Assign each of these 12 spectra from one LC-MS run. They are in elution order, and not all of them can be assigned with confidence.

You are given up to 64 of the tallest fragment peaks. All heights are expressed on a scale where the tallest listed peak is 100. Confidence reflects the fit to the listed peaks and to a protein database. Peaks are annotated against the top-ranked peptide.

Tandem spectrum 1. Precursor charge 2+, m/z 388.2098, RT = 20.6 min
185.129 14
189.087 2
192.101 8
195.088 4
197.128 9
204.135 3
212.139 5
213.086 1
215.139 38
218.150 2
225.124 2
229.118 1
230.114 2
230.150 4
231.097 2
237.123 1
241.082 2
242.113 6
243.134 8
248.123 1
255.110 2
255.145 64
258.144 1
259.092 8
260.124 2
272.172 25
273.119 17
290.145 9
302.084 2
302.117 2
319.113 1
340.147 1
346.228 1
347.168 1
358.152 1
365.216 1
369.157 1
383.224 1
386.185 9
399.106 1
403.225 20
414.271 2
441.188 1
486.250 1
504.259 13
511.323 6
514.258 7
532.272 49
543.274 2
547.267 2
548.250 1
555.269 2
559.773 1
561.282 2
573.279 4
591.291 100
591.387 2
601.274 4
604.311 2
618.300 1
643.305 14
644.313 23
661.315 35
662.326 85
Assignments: [(272.17, "y2+"), (504.26, "y4+"), (591.29, "y5+"), (662.33, "y6+"), (185.13, "b2+"), (255.15, "y2-NH3+"), (386.19, "y3-NH3+"), (486.25, "y4-H2O+"), (573.28, "y5-H2O+"), (644.31, "y6-H2O+"), (189.09, "int ST"), (242.11, "int AST-H2O"), (260.12, "int AST")]
Interpretation: LASTMPR
Confidence: 80%
Observed mass: 774.405 Da

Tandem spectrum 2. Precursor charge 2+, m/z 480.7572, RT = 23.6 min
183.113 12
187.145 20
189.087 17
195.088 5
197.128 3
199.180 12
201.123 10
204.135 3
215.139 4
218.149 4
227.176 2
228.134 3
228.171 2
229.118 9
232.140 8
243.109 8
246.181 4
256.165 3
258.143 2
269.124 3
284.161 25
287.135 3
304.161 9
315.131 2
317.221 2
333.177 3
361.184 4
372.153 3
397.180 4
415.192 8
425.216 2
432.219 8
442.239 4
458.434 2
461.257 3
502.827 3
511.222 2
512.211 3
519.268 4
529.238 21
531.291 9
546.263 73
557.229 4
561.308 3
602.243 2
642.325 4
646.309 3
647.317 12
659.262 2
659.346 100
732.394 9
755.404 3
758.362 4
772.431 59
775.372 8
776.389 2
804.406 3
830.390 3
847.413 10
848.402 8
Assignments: [(304.16, "y2+"), (432.22, "y3+"), (546.26, "y4+"), (659.35, "y5+"), (772.43, "y6+"), (189.09, "b2+"), (287.14, "y2-NH3+"), (415.19, "y3-NH3+"), (529.24, "y4-NH3+"), (642.33, "y5-NH3+"), (755.40, "y6-NH3+"), (284.16, "b3-H2O+"), (187.15, "int TL-CO"), (197.13, "int TL-H2O"), (199.18, "int LL-CO"), (215.14, "int TL"), (227.18, "int LL"), (228.13, "int LN"), (243.11, "int NQ"), (372.15, "int NQE")]
Interpretation: STLLNQER
Confidence: 95%
Intensity explained: 68% | Observed mass: 959.500 Da

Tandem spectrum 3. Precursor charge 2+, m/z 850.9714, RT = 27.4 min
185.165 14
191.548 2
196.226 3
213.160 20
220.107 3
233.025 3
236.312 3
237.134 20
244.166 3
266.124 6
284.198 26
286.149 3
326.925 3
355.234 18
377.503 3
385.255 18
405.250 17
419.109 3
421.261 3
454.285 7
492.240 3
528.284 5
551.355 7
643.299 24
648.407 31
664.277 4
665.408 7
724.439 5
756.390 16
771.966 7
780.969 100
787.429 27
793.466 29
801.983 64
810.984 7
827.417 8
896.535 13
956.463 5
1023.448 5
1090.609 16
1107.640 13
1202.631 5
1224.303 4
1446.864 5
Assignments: -
Interpretation: no peptide assigned
Observed mass: 1699.928 Da

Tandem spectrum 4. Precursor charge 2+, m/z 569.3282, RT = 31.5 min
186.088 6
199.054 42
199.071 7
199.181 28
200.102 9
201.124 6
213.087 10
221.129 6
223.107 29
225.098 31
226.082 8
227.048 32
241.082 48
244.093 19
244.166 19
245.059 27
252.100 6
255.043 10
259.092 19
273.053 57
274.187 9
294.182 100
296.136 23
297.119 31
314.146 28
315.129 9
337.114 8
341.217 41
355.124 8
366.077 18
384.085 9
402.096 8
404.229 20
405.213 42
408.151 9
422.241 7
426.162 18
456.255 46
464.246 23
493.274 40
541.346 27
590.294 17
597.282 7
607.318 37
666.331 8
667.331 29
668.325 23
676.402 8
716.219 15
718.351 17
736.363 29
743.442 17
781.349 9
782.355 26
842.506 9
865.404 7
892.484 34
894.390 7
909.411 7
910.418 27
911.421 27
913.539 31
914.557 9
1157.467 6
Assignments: -
Interpretation: no confident match
Observed mass: 1136.642 Da

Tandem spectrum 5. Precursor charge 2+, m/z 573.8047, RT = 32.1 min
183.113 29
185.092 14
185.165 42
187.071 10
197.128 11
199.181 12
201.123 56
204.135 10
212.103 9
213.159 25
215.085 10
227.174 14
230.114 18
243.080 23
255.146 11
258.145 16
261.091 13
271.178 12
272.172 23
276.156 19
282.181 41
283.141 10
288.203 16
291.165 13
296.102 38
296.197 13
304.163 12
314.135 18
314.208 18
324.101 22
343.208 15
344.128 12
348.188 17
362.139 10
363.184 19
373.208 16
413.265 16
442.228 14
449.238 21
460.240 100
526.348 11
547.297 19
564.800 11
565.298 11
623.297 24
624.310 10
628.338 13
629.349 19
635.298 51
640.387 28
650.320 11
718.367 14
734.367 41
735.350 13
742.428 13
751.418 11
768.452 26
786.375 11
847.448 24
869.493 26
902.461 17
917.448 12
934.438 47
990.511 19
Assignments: -
Interpretation: no reliable match
Observed mass: 1145.595 Da

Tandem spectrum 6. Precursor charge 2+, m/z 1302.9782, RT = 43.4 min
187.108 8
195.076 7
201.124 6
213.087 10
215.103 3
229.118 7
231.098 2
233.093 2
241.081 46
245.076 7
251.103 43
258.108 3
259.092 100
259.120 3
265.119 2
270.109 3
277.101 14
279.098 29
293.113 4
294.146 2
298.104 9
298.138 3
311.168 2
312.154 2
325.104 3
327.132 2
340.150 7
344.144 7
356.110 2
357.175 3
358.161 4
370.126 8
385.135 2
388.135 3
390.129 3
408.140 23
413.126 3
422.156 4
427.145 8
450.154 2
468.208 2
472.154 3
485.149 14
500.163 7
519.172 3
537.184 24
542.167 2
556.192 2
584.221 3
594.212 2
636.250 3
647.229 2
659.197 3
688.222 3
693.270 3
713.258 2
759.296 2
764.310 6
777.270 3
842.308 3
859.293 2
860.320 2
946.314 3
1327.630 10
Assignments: -
Interpretation: unassigned
Observed mass: 2603.942 Da

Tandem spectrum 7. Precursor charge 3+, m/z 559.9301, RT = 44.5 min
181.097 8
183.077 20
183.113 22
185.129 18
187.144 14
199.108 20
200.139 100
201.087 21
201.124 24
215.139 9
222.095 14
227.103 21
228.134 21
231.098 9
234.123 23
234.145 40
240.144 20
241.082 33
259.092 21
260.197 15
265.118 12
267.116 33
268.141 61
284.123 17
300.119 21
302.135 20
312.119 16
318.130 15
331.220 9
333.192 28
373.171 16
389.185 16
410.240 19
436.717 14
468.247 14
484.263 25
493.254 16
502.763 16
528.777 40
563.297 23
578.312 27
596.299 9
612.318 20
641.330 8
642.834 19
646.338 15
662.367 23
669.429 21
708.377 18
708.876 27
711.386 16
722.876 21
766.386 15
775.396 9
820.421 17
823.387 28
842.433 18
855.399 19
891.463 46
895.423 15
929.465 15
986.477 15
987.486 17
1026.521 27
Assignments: [(484.26, "y4+"), (612.32, "y5+"), (711.39, "y6+"), (842.43, "y7+"), (929.47, "y8+"), (1026.52, "y9+"), (234.12, "a2+")]
Interpretation: NFFENPSMVQATHR
Confidence: 80%
Observed mass: 1676.768 Da

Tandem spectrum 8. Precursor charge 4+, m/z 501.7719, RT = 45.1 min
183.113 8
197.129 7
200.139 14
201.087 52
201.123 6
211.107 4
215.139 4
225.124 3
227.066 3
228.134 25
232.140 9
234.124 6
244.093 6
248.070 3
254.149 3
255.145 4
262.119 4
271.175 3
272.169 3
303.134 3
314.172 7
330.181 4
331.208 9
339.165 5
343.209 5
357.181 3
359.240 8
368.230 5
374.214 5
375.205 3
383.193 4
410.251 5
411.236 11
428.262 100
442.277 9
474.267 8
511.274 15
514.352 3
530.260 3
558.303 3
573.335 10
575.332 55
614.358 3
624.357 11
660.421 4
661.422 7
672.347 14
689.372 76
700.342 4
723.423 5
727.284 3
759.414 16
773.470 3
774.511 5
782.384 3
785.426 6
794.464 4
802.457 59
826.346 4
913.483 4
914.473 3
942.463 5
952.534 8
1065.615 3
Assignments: [(374.21, "y3+"), (511.27, "y4+"), (624.36, "y5+"), (723.42, "y6+"), (794.46, "y7+"), (952.53, "y9+"), (1065.62, "y10+"), (201.12, "b2+"), (183.11, "b2-H2O+")]
Interpretation: LSC(cam)VEHNVLSAAVLHAQR
Confidence: 90%
Intensity explained: 9% | Observed mass: 2003.058 Da

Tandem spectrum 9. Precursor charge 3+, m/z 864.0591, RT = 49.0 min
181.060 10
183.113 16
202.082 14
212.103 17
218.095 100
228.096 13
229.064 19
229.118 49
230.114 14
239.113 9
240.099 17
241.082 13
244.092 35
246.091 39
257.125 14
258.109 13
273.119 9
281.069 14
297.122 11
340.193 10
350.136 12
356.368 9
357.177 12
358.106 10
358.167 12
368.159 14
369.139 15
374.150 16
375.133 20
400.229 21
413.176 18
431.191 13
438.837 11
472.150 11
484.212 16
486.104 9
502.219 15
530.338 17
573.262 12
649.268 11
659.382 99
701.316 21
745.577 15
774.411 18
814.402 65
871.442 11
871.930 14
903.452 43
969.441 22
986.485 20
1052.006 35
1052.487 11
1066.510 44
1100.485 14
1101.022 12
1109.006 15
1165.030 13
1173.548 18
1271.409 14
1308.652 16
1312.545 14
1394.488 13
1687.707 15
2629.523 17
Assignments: -
Interpretation: no reliable match
Observed mass: 2589.155 Da

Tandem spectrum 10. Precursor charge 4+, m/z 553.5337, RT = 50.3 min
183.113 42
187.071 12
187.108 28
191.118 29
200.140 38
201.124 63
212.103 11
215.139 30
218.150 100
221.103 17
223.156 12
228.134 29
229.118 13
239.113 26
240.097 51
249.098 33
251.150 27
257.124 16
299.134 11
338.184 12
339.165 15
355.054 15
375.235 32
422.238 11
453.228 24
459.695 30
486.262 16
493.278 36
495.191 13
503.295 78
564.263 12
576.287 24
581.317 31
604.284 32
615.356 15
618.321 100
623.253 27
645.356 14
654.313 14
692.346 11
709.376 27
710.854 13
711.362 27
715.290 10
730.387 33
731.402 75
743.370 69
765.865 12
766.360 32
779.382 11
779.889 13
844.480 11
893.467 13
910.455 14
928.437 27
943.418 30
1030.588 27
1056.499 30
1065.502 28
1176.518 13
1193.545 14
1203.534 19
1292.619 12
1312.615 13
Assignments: [(218.15, "y2+"), (183.11, "y3++"), (422.24, "y4+"), (493.28, "y5+"), (654.31, "y12++"), (710.85, "y13++"), (779.38, "y14++"), (709.38, "b12++"), (200.14, "y2-H2O+"), (201.12, "y2-NH3+"), (1176.52, "y11-H2O+"), (779.89, "y14++ iso1")]
Interpretation: GLQQVQHLLDREGEDAGFAK
Confidence: 90%
Intensity explained: 22% | Observed mass: 2210.106 Da

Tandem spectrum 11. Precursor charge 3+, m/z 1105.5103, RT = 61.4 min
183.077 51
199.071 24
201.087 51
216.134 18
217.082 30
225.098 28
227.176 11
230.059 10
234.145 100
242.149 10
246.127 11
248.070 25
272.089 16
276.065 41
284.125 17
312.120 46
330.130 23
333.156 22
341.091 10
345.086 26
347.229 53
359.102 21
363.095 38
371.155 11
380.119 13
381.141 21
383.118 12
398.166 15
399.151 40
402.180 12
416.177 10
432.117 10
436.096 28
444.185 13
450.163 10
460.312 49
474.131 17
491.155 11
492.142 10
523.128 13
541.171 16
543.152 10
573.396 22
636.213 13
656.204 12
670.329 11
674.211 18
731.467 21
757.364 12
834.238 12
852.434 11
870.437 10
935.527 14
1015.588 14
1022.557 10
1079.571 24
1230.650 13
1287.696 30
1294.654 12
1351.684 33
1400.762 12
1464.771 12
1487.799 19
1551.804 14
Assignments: -
Interpretation: none found
Observed mass: 3313.509 Da
A peptide near this m/z would explain some peaks: EAESC(cam)DC(cam)LQGFQLSHSLGGGTGSGM(ox)GTLLISK, charge 3, m/z 1105.18; its peaks: b2+ 201.09, y2+ 234.15, b3+ 330.13, y3+ 347.23, y4+ 460.31, y5+ 573.40, y7+ 731.47, y9+ 935.53, y10+ 1022.56, y11+ 1079.57, y15+ 1351.68, y16+ 1464.77, y17+ 1551.80

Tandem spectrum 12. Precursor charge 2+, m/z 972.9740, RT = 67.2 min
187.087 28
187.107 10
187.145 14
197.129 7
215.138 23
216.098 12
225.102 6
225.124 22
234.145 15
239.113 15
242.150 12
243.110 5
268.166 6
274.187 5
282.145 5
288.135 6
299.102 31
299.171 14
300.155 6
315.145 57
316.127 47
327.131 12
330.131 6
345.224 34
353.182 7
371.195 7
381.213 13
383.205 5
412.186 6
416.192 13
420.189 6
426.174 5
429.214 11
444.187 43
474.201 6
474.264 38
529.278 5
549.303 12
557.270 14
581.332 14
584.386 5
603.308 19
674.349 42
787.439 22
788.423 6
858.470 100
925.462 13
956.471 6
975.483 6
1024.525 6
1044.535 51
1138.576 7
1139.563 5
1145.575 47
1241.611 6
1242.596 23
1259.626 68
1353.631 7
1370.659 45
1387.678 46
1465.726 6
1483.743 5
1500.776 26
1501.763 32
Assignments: [(234.15, "y2+"), (381.21, "y3+"), (581.33, "y5+"), (925.46, "y8+"), (1024.53, "y9+"), (1138.58, "y10+"), (300.16, "b3+"), (225.12, "b2-H2O+"), (282.15, "b3-H2O+"), (215.14, "a2+")]
Interpretation: ELGC(cam)SFINVNTESIFSK
Confidence: 90%
Intensity explained: 10% | Observed mass: 1943.933 Da
Probable co-eluting peptide: GAWELQNTADALAEEAVR, charge 2, m/z 972.48; its peaks: y2+ 274.19, b3+ 315.15, y3+ 345.22, b4+ 444.19, y4+ 474.26, b5+ 557.27, y5+ 603.31, y6+ 674.35, y8+ 858.47, y10+ 1044.54, y11+ 1145.58, y12+ 1259.63, y13+ 1387.68

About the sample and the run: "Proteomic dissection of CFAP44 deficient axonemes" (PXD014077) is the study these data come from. Species: Leishmania mexicana MHOM/GT/2001/U1103. Sample conditions: strain: MHOM/GT/2001/U1103 Cas9 T7; material: flagellar skeletons (axonemes) of promastigotes; genotype: parental (Cas9 T7); extract: detergent- and salt-insoluble flagellar skeleton fraction. Proteins were subjected to digestion with trypsin. Recorded with HCD fragmentation (instrument: Q Exactive).